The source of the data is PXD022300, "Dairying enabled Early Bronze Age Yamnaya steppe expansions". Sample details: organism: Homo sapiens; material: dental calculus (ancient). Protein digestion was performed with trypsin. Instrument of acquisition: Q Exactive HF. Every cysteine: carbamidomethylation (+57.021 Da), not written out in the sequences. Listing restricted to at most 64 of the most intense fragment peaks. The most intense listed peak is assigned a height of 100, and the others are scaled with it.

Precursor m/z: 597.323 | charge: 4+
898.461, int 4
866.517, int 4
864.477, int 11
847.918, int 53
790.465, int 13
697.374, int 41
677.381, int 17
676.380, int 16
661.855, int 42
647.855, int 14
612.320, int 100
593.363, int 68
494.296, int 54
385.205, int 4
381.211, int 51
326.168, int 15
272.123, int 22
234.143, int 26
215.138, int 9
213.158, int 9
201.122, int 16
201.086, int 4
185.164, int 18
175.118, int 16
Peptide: IDDKGNRVPLDVAEGDVVIFSK, probability 0.90
Mods: none; Formula: C105H172N28O35; Calculated mass: 2385.2540 Da; Bonds covered: 9 of 21; Neutral mass: 2385.263 Da; Order not shown by the fragments: I1-D11, G15-D16, S21-K22
Peak identities:
185.164  internal VI-CO
201.086  internal AE
201.122  a2+
213.158  internal VI
234.143  y2+
272.123  internal GDV
326.168  internal PLD
381.211  y3+
494.296  y4+
593.363  y5+
612.320  b11++
661.855  b12++
697.374  b13++
847.918  b16++
864.477  y8+